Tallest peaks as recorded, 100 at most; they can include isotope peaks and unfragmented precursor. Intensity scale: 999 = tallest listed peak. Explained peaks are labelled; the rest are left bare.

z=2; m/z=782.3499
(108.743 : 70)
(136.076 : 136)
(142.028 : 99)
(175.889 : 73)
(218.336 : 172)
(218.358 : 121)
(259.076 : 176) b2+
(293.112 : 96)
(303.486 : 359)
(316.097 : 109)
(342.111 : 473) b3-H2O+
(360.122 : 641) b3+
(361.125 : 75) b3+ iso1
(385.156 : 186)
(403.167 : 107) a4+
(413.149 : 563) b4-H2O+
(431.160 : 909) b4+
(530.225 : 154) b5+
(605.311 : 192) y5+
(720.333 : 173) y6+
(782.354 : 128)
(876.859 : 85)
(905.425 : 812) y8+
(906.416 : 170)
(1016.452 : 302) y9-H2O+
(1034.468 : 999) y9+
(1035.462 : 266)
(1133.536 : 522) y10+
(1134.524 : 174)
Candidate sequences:
- [Gln->pyro-Glu]-QM[Oxidation]TAVEGQDSEELK: 0.99
Error: +5.3 ppm
Share of listed intensity explained: 73%
Bonds covered: 7 of 13
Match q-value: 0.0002

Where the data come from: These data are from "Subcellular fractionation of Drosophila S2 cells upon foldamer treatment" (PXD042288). Sampled organism(s): Drosophila melanogaster. Recorded for this sample: material: cultured cells; medium: Schneider's Drosophila medium; time: 48 h. Digested with trypsin. Fragment spectra were generated by HCD and measured on Q Exactive HF.